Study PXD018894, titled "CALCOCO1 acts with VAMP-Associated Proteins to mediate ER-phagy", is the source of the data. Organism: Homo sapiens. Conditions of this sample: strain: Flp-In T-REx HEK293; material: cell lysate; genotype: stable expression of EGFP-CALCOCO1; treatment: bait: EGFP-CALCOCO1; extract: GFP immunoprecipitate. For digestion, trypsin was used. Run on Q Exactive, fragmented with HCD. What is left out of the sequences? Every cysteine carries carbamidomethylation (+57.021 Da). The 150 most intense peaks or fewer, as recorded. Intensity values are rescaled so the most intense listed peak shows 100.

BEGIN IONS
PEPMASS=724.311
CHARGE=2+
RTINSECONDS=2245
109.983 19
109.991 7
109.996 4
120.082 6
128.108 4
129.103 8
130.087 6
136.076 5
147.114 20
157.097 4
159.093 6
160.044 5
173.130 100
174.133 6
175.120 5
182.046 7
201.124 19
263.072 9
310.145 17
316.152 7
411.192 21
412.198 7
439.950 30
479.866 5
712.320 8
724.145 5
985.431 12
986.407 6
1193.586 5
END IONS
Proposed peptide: SIDM[Oxidation]SWDSVTM[Dioxidation]K, probability 90%
Modifications: oxidation on M4 and dioxidation on M11
Molecular formula: C59H94N14O24S2
Matched intensity: 68%
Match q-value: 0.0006
Taxon: Homo sapiens
Observed mass: 1446.607 Da
Residues the ladder does not order: S1-I2, S5-W6, D7-V9
Identified fragments: {"129.103": "y1-H2O", "130.087": "y1-NH3", "147.114": "y1", "159.093": "Imm-W", "173.130": "a2", "174.133": "a2 13C", "201.124": "b2", "263.072": "internal-DM[Oxidation]", "310.145": "y2", "316.152": "b3", "411.192": "y3", "412.198": "y3 13C", "712.320": "y6", "985.431": "y8"}